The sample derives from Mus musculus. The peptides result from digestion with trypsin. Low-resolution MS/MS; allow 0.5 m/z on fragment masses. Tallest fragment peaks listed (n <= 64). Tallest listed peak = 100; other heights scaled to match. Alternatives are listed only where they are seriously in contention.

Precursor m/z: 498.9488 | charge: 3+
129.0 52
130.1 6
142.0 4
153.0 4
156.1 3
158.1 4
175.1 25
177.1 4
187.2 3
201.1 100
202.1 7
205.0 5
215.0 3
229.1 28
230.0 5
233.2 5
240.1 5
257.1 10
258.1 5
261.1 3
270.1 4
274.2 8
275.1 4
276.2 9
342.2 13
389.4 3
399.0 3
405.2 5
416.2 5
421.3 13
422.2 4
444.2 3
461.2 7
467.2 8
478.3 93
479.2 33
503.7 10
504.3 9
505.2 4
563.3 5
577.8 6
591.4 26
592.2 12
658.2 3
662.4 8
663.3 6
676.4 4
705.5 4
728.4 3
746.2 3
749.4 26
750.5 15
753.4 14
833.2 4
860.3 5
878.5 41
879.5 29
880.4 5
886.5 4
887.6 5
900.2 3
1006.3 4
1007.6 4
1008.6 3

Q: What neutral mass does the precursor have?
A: 1493.825 Da, the result of (m/z minus 1.00728) times 3.

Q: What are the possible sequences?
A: DLLFKESAIGFVR
Confidence in the match: 0.99

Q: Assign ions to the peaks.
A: a2 201.1, y4 478.3, y8 878.5, y4 isotope 479.2, y8 isotope 879.5, b2 229.1, y7 749.4, y5 591.4, y1 175.1, y7 isotope 750.5, y3 421.3, b3 342.2, y5 isotope 592.2, y9(2+) 503.7, y2-NH3 257.1, y2 274.2, y6 662.4, y3 isotope 422.2, y1-NH3 158.1, b8-H2O 886.5, b6-H2O 728.4

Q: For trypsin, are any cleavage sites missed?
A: Missed after K5; count 1.